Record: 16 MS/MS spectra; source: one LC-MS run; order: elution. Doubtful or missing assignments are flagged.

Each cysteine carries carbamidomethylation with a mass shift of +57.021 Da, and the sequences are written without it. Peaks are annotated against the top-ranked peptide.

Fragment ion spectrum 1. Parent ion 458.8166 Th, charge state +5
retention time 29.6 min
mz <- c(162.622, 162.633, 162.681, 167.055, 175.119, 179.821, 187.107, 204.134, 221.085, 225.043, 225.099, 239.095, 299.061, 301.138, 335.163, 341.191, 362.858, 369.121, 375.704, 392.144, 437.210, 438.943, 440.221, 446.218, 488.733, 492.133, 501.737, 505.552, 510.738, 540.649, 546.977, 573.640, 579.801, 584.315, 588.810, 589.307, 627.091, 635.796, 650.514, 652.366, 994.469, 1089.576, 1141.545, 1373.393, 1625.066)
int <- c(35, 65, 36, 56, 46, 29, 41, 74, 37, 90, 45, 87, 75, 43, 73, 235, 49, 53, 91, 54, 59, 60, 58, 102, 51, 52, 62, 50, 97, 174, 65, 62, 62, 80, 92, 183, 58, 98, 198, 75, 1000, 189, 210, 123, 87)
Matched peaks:
204.134  y2 +GK
341.191  y3 +H
584.315  y5 +KD
446.218  y8^2+ +SGY
510.738  y9^2+ +E
375.704  b6^2+
440.221  b7^2+ +E
994.469  b8 +D
1141.545  b9 +F
635.796  b10^2+ +E
187.107  y2-NH3
437.210  y8-H2O^2+
501.737  y9-H2O^2+
488.733  b8-H2O^2+
225.099  internal HS
392.144  internal FED
Putative peptide: KHSHLFEDFEESGYKDHGK
Est. probability: 99%
Modifications: none; Elemental formula: C102H144N28O33; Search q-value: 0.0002

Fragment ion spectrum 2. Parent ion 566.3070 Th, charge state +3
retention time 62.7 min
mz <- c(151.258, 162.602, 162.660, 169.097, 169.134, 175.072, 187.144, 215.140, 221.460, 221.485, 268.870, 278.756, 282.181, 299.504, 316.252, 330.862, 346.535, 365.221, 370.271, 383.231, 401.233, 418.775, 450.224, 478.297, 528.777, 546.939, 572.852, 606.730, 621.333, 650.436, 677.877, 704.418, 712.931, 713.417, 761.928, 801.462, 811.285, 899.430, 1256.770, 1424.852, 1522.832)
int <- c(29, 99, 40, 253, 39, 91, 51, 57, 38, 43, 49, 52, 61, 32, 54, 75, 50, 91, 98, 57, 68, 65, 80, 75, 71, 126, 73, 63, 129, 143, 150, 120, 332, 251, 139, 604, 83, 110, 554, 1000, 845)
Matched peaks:
899.430  y8
450.224  y8^2+
621.333  y11^2+ +TIK
677.877  y12^2+ +I
1522.832  y14 +PA
761.928  y14^2+
175.072  b2 +SS
704.418  y7-H3PO4
801.462  y8-H3PO4
401.233  y8-H3PO4^2+
1256.770  y12-H3PO4
1424.852  y14-H3PO4
712.931  y14-H3PO4^2+
169.097  internal PA
187.144  internal IT-CO
215.140  internal IT
282.181  internal PAI
Putative peptide: SSPAITIKPFGS(ph)VGKK
Est. probability: 90%
Modifications: phosphorylation on S12; Elemental formula: C74H126N19O24P; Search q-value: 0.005

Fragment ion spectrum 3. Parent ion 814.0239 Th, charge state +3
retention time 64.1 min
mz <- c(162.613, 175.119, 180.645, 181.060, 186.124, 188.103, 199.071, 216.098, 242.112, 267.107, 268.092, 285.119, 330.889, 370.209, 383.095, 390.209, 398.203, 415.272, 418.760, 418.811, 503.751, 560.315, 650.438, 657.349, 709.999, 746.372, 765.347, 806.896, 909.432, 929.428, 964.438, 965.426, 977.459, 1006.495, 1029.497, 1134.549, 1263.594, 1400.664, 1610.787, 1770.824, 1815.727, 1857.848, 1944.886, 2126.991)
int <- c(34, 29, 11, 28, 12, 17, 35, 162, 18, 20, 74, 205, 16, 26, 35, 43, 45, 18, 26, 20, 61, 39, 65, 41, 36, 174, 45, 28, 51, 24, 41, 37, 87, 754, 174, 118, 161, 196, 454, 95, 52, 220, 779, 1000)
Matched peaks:
175.119  y1 +R
390.209  y3 +SQ
560.315  y5 +AV
746.372  y7 +GE
909.432  y8 +Y
1006.495  y9 +P
503.751  y9^2+
1134.549  y10 +Q
1263.594  y11 +E
1400.664  y12 +H
1610.787  y14 +PL
1770.824  y15 +C
1857.848  y16 +S
929.428  y16^2+
1944.886  y17 +S
1029.497  y18^2+ +L
216.098  b2 +SQ
383.095  b3 +S(ph)
964.438  y17-NH3^2+
2126.991  y19-H3PO4
199.071  b2-NH3
285.119  b3-H3PO4
398.203  b4-H3PO4
188.103  a2
267.107  internal HE
Putative peptide: SQS(ph)LSSCPLHEQPYGEAVSQR
Est. probability: 98%
Modifications: phosphorylation on S3; Elemental formula: C98H155N30O39PS; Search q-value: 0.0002

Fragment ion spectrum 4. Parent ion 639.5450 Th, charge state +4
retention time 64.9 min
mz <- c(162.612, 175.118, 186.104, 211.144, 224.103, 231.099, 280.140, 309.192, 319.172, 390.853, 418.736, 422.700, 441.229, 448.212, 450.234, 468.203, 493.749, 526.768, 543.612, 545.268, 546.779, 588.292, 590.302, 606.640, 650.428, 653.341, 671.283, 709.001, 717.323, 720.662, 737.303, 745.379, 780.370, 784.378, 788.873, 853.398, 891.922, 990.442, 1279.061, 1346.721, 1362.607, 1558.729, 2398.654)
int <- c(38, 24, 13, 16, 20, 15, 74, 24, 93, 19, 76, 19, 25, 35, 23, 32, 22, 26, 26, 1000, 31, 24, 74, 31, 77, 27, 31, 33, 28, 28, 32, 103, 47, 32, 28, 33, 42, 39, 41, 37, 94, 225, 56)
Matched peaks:
175.118  y1 +R
319.172  y3 +SG
448.212  y4 +E
545.268  y5 +P
745.379  y7 +SL
450.234  y9^2+ +PG
280.140  b3 +AAH
468.203  b5 +MG
737.303  b8 +PGD
990.442  b11 +GPV
1362.607  b14 +KED
441.229  y9-H2O^2+
1558.729  b16-H3PO4
211.144  internal LP
Putative peptide: AAHMGPGDGPVKEDLT(ph)PGSLPESGR
Est. probability: 70%
Competing matches: AAHMGPGDGPVKEDLTPGS(ph)LPESGR, probability 20%
The doubt is over which residue is modified.

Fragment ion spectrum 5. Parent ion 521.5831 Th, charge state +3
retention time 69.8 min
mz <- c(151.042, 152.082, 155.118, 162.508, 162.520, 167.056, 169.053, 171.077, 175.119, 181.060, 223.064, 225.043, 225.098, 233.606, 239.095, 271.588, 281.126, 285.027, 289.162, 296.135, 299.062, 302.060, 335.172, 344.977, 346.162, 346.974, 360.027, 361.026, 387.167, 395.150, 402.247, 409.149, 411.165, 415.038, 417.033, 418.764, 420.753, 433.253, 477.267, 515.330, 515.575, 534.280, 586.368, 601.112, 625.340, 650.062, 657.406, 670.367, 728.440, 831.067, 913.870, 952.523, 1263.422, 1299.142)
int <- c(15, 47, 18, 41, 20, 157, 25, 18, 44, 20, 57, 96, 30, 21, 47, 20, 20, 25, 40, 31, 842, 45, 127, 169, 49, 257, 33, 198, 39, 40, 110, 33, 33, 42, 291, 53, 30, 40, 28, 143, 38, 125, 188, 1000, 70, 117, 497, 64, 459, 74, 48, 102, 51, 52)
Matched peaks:
175.119  y1 +R
289.162  y2 +N
402.247  y3 +L
515.330  y4 +L
586.368  y5 +A
657.406  y6 +A
728.440  y7 +A
433.253  y8^2+ +H
952.523  y9 +S
534.280  y10^2+ +D
625.340  y12-H3PO4^2+
409.149  b7-H2O^2+
515.575  parent-H2O^3+
296.135  internal SHA
411.165  internal DSHA
Putative peptide: QSS(ph)LDSHAAALLNR
Est. probability: 80%
Competing matches: QS(ph)SLDSHAAALLNR, probability 20%
The doubt is over which residue is modified.

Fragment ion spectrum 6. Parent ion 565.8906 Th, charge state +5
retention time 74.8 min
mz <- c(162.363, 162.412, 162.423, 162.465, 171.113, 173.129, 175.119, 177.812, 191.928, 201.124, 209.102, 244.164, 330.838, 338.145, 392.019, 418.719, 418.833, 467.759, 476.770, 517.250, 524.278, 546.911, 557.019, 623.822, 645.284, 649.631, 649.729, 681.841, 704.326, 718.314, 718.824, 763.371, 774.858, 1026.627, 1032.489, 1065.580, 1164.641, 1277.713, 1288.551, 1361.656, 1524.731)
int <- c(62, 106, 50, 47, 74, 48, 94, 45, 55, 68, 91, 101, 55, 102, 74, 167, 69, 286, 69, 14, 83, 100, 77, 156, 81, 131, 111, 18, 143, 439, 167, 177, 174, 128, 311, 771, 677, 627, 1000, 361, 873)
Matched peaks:
175.119  y1 +R
1065.580  y8
1164.641  y9 +V
1277.713  y10 +L
209.102  b2 +AH
338.145  b3 +E
1288.551  b11
718.314  b12^2+ +F
774.858  b13^2+ +L
467.759  y7-NH3^2+
Putative peptide: AHEEELENHAQFLLVNFNHIHKR
Est. probability: 90%
Modifications: none; Elemental formula: C126H189N39O36; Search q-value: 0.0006

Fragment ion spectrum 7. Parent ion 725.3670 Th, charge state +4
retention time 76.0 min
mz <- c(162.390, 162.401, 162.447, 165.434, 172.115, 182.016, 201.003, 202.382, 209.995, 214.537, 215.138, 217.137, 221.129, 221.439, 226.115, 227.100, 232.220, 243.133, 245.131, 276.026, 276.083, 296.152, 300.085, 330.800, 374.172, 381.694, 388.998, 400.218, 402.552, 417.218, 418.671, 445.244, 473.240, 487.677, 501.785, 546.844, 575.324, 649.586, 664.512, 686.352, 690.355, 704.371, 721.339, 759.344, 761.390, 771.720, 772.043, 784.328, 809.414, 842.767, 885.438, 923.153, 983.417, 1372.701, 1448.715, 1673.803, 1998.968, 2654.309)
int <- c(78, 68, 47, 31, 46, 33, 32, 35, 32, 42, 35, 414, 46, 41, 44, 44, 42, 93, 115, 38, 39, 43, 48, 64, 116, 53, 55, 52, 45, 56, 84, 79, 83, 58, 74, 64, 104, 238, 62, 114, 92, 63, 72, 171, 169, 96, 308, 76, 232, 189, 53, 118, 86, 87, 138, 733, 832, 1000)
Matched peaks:
575.324  y5
690.355  y6 +D
761.390  y7 +A
445.244  y8^2+ +K
501.785  y9^2+ +I
1673.803  y16
1998.968  y19 +PDL
771.720  y22^3+ +GEK
809.414  y23^3+ +L
2654.309  y25 +EV
885.438  y25^3+
923.153  y26^3+ +L
245.131  b2 +ML
374.172  b3 +E
473.240  b4 +V
1372.701  y13-H2O
217.137  a2
215.138  internal LE-CO
227.100  internal PE
243.133  internal LE
Putative peptide: MLEVLGEKPDLPEGASDDIKADASNRK
Est. probability: 90%
Modifications: none; Elemental formula: C122H204N34O45S; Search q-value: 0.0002

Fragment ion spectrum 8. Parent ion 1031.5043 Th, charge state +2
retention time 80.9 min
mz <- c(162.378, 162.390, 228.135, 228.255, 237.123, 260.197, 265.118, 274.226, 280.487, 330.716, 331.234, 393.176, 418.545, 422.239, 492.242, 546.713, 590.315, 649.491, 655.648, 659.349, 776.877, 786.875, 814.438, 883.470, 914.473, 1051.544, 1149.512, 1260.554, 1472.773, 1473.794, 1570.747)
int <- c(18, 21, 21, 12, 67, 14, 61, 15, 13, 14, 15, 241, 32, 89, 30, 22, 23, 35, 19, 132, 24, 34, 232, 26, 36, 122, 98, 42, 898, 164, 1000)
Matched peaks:
260.197  y2 +LK
331.234  y3 +A
814.438  y8
1149.512  y11 +PAS(ph)
1570.747  y15
265.118  b2 +TY
393.176  b3 +Q
492.242  b4 +V
883.470  y9-H3PO4
1051.544  y11-H3PO4
1260.554  y12-NH3
590.315  y12-H3PO4^2+
1472.773  y15-H3PO4
776.877  y15-H2O^2+
237.123  a2
228.135  internal QV
422.239  internal QVPP
Putative peptide: TYQVPPVQPAS(ph)PGSQNALK
Est. probability: 99%
Modifications: phosphorylation on S11; Elemental formula: C88H141N24O31P; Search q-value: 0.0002

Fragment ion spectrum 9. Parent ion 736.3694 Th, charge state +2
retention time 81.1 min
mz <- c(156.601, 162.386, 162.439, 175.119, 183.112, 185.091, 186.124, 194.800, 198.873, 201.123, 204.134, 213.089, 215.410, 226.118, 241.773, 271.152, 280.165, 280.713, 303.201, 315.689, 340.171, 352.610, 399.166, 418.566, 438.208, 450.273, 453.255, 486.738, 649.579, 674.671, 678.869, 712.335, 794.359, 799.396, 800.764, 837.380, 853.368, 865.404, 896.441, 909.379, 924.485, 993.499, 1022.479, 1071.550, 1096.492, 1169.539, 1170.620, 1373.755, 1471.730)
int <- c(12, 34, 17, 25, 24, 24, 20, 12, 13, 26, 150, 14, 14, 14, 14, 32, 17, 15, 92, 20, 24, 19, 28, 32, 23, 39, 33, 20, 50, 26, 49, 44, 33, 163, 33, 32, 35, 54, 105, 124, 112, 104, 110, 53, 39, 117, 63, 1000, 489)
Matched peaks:
204.134  y2 +GK
303.201  y3 +V
450.273  y4 +F
271.152  b2 +RN
909.379  b8
1022.479  b9 +I
1169.539  b10 +F
186.124  y2-H2O
340.171  b3-H3PO4
453.255  b4-H3PO4
712.335  b7-H3PO4
924.485  b9-H3PO4
1071.550  b10-H3PO4
1170.620  b11-H3PO4
1471.730  parent
Putative peptide: RNS(ph)LGSDVIFVGK
Est. probability: 75%
Competing matches: RNSLGS(ph)DVIFVGK, probability 25%
The doubt is over which residue is modified.

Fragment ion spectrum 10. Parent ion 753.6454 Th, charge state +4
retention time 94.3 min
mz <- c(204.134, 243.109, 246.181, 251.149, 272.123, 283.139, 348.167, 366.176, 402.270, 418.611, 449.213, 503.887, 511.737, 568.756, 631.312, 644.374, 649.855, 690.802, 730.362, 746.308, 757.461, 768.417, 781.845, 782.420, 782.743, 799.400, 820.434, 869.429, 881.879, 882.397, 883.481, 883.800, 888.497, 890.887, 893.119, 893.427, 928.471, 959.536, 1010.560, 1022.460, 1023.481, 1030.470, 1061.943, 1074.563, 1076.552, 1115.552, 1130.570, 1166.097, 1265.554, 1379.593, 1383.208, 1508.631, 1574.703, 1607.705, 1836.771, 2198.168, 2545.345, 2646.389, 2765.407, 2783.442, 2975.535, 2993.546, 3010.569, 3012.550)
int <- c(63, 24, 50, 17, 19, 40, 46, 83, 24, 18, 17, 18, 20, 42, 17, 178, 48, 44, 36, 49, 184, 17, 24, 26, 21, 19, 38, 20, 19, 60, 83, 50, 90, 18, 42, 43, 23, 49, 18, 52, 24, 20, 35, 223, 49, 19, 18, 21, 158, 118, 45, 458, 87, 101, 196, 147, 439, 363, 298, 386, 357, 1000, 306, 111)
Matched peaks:
204.134  y2 +GK
2198.168  y20
782.420  y21^3+ +F
2545.345  y23 +SL
2646.389  y24 +T
2783.442  y25 +H
928.471  y25^3+
366.176  b3 +EVH
2765.407  y25-H2O
1383.208  y25-H2O^2+
348.167  b3-H2O
449.213  b4-H2O
Putative peptide: EVHTSLFPQPVRDTPERYDTAIAALGK
Est. probability: 60%
Apparently also in the isolation window: HIDGAHVYENENEVGDGVDAMINQGVVK (4+), giving y2 246.181, b2 251.149, y4 402.270, y6 644.374, b7 730.362, y7 757.461, y8 888.497, b8 893.427, y9 959.536, y10 1074.563, b11 1265.554, b12 1379.593, b13 1508.631, b14 1607.705, b17 1836.771

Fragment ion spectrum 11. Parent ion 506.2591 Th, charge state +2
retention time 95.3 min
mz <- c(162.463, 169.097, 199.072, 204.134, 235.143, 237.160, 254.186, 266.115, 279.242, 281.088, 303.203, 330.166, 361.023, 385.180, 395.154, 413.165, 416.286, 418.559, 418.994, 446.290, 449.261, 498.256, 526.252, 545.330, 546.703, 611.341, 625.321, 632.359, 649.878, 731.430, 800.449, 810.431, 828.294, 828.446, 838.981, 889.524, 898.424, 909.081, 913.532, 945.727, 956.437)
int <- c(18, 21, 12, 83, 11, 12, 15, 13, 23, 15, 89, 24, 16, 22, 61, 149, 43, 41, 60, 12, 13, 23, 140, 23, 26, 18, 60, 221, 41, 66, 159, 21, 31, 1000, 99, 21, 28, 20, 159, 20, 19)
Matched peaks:
204.134  y2 +GK
303.203  y3 +V
416.286  y4 +I
545.330  y5 +E
632.359  y6 +S
731.430  y7 +V
898.424  y8 +S(ph)
281.088  b2 +LS(ph)
800.449  y8-H3PO4
498.256  b5-H3PO4
611.341  b6-H3PO4
330.166  internal SEI
Putative peptide: LS(ph)VSEIVGK
Est. probability: 99%
Modifications: phosphorylation on S2; Elemental formula: C41H75N10O17P; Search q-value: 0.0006

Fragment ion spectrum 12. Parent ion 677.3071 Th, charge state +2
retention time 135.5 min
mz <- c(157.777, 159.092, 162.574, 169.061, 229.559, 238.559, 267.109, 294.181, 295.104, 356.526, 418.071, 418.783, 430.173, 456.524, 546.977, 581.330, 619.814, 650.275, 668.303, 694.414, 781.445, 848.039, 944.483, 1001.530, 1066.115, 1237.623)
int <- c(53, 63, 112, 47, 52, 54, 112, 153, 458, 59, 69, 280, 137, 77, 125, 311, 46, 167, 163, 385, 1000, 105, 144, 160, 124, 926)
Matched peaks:
294.181  y2 +FK
581.330  y5 +SSL
694.414  y6 +L
781.445  y7 +S
1001.530  y9 +GY
169.061  b2-NH3
668.303  parent-H2O^2+
Putative peptide: QGS(ph)GYSLSSLFK
Est. probability: 90%
Modifications: phosphorylation on S3; Elemental formula: C57H89N14O22P; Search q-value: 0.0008

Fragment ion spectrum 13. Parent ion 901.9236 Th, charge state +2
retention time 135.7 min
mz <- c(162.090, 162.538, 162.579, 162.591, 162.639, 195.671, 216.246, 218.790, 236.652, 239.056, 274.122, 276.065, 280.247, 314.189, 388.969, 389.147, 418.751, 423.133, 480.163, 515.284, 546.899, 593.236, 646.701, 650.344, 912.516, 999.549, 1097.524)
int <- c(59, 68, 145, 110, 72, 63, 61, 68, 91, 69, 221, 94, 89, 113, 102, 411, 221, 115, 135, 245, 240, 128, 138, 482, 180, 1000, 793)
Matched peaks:
1097.524  y10
274.122  b2 +LC
389.147  b3 +D
593.236  b5 +FG
515.284  y5-H3PO4
912.516  y9-H3PO4
999.549  y10-H3PO4
276.065  internal CD
423.133  internal CDF
Putative peptide: LCDFGISGQLVDS(ph)IAK
Est. probability: 90%
Modifications: phosphorylation on S13; Elemental formula: C75H124N19O28PS

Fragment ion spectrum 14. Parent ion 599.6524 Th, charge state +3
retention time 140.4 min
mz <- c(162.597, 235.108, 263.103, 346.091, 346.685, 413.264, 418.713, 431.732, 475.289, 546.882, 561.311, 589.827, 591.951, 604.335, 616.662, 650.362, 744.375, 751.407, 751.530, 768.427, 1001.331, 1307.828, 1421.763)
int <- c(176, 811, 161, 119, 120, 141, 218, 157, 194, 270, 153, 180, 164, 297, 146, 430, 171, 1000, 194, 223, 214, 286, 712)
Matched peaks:
475.289  y4
604.335  y5 +E
751.407  y6 +F
589.827  y10^2+
1421.763  y12 +KD
561.311  y14^3+ +FL
263.103  b2 +DF
431.732  y7-NH3^2+
235.108  a2
Putative peptide: DFLKDVAEKFESQLK
Est. probability: 90%
Modifications: none; Elemental formula: C82H129N19O26; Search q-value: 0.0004

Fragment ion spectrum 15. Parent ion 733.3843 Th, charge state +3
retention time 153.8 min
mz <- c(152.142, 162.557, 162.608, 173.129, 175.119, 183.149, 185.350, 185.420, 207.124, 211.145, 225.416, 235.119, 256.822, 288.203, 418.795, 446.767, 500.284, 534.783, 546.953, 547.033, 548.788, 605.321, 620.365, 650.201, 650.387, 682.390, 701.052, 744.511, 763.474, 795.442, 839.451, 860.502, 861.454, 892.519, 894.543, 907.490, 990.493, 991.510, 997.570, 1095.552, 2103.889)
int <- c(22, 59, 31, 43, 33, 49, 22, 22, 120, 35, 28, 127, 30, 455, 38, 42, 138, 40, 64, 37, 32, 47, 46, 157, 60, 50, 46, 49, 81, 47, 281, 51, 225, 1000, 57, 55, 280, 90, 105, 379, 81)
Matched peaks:
175.119  y1 +R
288.203  y2 +L
500.284  y4 +PD
990.493  y8
861.454  b7
1095.552  b9 +PH
682.390  y6-H3PO4
892.519  y8-H3PO4
446.767  y8-H3PO4^2+
620.365  y11-H3PO4^2+
650.387  b6-H3PO4
763.474  b7-H3PO4
997.570  b9-H3PO4
183.149  internal PL-CO
207.124  internal PH-CO
211.145  internal PL
235.119  internal PH
Putative peptide: LKES(ph)PLLPHLPLLS(ph)PDLR
Est. probability: 90%
Modifications: phosphorylation on S4 and phosphorylation on S14; Elemental formula: C95H162N24O31P2; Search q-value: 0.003

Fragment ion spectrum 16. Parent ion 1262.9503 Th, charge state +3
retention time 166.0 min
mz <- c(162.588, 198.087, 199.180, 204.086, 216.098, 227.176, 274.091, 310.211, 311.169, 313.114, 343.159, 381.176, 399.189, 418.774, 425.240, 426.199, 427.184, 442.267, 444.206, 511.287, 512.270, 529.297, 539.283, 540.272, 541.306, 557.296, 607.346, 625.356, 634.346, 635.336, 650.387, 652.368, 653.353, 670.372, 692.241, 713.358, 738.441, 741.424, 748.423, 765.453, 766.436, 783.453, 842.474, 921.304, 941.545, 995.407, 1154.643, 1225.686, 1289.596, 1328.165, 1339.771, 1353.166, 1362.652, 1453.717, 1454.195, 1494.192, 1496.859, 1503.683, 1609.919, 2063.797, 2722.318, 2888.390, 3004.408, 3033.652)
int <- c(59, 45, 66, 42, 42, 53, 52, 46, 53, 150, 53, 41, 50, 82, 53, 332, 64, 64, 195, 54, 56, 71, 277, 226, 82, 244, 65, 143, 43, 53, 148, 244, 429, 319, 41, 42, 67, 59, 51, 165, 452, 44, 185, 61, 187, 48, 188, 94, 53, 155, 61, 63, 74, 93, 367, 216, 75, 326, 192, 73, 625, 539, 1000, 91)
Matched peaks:
541.306  y5
741.424  y7 +SL
842.474  y8 +T
941.545  y9 +V
1154.643  y11 +NV
1225.686  y12 +A
1496.859  y15 +GTL
1609.919  y16 +L
1454.195  y28^2+
3004.408  y29 +P
343.159  b3 +LDN
444.206  b4 +T
557.296  b5 +I
670.372  b6 +L
783.453  b7 +I
2722.318  y27-H3PO4
1453.717  y29-H3PO4^2+
1494.192  y29-NH3^2+
426.199  b4-H2O
427.184  b4-NH3
539.283  b5-H2O
540.272  b5-NH3
652.368  b6-H2O
653.353  b6-NH3
765.453  b7-H2O
766.436  b7-NH3
529.297  a5
198.087  internal NT-H2O
199.180  internal IL-CO
216.098  internal NT
227.176  internal IL
442.267  internal NTIL
Putative peptide: LDNTILIPSS(ph)PDQNDSSQGDLGTLANVVTSLGHLSK
Est. probability: 55%
Competing matches: LDNTILIPSSPDQNDSS(ph)QGDLGTLANVVTSLGHLSK, probability 15%; LDNTILIPSSPDQNDS(ph)SQGDLGTLANVVTSLGHLSK, probability 15%; LDNTILIPS(ph)SPDQNDSSQGDLGTLANVVTSLGHLSK, probability 5%
The doubt is over which residue is modified.

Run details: The sample analysed here came from Carassius carassius. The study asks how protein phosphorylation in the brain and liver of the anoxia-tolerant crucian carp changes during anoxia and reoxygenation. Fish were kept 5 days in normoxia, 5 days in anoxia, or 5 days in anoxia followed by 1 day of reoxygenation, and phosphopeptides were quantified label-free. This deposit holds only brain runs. Conditions of this sample: material: brain; extract: phosphopeptides (TiO2 enrichment). The protein sample was treated with trypsin for digestion. The measurements were made on Q Exactive.